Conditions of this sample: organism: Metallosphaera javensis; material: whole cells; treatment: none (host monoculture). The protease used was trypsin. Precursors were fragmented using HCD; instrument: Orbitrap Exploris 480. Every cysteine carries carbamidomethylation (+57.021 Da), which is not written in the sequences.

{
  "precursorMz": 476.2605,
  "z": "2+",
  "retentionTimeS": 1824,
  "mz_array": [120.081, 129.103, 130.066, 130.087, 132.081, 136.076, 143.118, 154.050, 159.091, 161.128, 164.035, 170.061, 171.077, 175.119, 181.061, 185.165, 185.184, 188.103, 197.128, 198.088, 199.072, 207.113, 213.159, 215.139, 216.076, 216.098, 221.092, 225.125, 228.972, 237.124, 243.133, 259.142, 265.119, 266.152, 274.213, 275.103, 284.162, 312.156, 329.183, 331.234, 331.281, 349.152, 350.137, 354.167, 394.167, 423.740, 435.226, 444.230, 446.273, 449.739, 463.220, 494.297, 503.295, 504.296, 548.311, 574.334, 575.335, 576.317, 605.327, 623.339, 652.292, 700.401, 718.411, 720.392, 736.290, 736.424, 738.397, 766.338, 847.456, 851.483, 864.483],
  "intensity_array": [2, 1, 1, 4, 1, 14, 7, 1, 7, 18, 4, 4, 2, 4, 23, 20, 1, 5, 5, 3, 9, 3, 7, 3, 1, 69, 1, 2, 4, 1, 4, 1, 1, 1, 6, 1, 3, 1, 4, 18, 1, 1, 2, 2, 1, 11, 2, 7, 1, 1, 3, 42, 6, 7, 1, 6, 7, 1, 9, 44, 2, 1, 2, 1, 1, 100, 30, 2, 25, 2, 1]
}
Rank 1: none found
Precursor neutral mass: 950.506 Da